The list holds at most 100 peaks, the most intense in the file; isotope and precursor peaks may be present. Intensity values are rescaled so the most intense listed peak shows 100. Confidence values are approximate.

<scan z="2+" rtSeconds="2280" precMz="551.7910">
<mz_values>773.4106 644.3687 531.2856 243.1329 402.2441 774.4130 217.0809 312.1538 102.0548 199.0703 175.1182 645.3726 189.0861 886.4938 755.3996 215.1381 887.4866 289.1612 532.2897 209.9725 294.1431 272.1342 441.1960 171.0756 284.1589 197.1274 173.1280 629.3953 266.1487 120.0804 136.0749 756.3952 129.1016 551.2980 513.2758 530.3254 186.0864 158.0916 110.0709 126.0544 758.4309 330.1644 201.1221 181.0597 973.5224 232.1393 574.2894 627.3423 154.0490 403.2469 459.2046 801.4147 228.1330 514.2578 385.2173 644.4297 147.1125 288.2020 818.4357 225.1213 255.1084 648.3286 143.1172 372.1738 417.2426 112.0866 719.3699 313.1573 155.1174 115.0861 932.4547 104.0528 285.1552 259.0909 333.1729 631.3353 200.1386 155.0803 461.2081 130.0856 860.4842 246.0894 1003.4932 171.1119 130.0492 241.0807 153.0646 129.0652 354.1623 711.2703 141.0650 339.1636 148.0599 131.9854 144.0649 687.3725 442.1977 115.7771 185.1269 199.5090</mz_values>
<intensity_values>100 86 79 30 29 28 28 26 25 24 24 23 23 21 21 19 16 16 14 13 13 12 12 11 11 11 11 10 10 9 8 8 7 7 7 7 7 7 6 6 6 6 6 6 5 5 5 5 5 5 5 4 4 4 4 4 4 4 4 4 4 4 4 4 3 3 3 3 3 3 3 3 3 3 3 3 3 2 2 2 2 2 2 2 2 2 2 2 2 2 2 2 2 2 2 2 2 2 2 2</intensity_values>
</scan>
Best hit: ESIEIEINR (almost certain)
Mods: none | Molecular formula: C46H79N13O18 | Backbone bonds with an ion: 8 of 8 | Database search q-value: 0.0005 | From protein: vesicle-fusing ATPase (LOC116302752, A0A6P8IMB3) | Residues: 696-704 | Measured neutral mass: 1101.567 Da
What each peak is: 102.0548 a1, 112.0866 immonium R-NH3, 158.0916 y1-NH3, 173.1280 int(SI-CO), 175.1182 y1, 189.0861 a2, 199.0703 b2-H2O, 200.1386 int(IN-CO), 201.1221 int(SI), 215.1381 int(IE-CO), 217.0809 b2, 225.1213 int(IE-H2O), 228.1330 int(IN), 243.1329 int(IE), 266.1487 y4^2+, 272.1342 y2-NH3, 289.1612 y2, 312.1538 b3-H2O, 313.1573 b3-H2O 13C, 330.1644 b3, 354.1623 int(EIE-H2O), 372.1738 int(EIE), 385.2173 y3-NH3, 402.2441 y3, 403.2469 y3 13C, 441.1960 b4-H2O, 442.1977 b4-H2O 13C, 459.2046 b4, 513.2758 y4-H2O, 514.2578 y4-NH3, 531.2856 y4, 532.2897 y4 13C, 627.3423 y5-NH3, 644.3687 y5, 645.3726 y5 13C, 755.3996 y6-H2O, 773.4106 y6, 774.4130 y6 13C, 886.4938 y7, 973.5224 y8

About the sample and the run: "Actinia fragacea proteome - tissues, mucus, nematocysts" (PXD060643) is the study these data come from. The sample is from Actinia fragacea. The sample: extract: SDT buffer protein extract, trypsin digest. The proteins had been digested by trypsin. Acquired on Q Exactive HF.